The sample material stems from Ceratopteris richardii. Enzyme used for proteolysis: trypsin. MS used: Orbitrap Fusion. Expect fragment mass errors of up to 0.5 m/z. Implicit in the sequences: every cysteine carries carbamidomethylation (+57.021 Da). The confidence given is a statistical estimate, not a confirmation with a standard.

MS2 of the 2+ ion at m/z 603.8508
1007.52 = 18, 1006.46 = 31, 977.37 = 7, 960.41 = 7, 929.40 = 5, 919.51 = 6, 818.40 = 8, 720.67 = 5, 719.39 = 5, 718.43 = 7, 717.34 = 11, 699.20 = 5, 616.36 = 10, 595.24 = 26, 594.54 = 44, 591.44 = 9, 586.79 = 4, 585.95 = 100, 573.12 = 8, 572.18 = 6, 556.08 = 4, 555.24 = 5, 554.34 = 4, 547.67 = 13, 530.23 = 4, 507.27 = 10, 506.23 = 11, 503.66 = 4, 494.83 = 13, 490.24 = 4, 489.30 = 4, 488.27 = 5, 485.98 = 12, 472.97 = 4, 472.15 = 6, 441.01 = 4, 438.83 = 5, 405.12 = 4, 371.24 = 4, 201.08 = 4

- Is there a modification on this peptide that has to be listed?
  No, none to report.

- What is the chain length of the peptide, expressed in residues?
  Residues: 12.

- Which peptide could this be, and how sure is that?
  {"VTSTTTGSVILK": "99%"}

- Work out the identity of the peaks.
  594.54 -> parent-18^2; 1006.46 -> y10; 1007.52 -> y10 iso1; 494.83 -> y10-18^2; 717.34 -> y7; 616.36 -> y6; 818.40 -> y8; 573.12 -> b6-18; 472.15 -> b5-18; 929.40 -> b10-18; 201.08 -> b2; 490.24 -> b5; 503.66 -> y10^2; 371.24 -> b4-18; 554.34 -> y11^2

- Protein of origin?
  argininosuccinate synthase (KP509_16G053400, A0A8T2T0D4), residues 429 to 440.

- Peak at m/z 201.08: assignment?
  The m/z 201.08 peak is b2, meaning the first 2 residues (VT), charge 1+.

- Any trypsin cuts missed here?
  No missed cleavages.